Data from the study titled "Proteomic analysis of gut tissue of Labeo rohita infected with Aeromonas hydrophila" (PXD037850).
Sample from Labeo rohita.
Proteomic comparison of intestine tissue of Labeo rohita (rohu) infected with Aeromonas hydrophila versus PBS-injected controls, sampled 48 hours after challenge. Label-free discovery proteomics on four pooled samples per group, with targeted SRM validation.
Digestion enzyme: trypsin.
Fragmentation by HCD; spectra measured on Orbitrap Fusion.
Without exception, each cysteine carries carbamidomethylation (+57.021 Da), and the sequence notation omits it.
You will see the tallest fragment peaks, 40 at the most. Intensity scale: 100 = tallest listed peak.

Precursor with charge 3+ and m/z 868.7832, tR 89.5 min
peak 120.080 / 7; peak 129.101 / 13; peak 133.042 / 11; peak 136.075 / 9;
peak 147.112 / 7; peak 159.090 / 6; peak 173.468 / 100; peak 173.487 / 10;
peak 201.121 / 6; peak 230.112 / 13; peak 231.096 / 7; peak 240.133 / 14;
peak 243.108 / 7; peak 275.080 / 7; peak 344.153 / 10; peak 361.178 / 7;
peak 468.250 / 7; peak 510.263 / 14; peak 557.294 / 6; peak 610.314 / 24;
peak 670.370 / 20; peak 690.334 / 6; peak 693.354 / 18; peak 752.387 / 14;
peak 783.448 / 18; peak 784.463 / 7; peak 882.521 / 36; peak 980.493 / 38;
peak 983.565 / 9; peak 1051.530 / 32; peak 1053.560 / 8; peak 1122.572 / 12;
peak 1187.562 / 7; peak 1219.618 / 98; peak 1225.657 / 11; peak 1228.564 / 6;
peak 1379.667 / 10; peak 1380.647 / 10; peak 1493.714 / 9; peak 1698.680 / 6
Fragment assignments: 510.263: y4; 752.387: y6; 980.493: y8; 1051.530: y9; 1122.572: y10; 1219.618: y11; 610.314: y11 2+; 1379.667: y12; 690.334: y12 2+; 1493.714: y13; 557.294: b5; 670.370: b6; 783.448: b7; 882.521: b8; 983.565: b9; 1225.657: b11; 693.354: b12 2+; 240.133: b2-H2O; 201.121: internal VT; 230.112: internal TQ; 243.108: internal QN; 275.080: internal NC; 344.153: internal TQN; 120.080: immonium F; 133.042: immonium C(cam)
Likeliest peptide: KEGLEILVTQNCPAAIDEIFTSR (firm, 99%)
Mass error: +0.5 ppm
Intensity explained: 68%
Cleavages seen: 13 of 22
Measured neutral mass: 2603.328 Da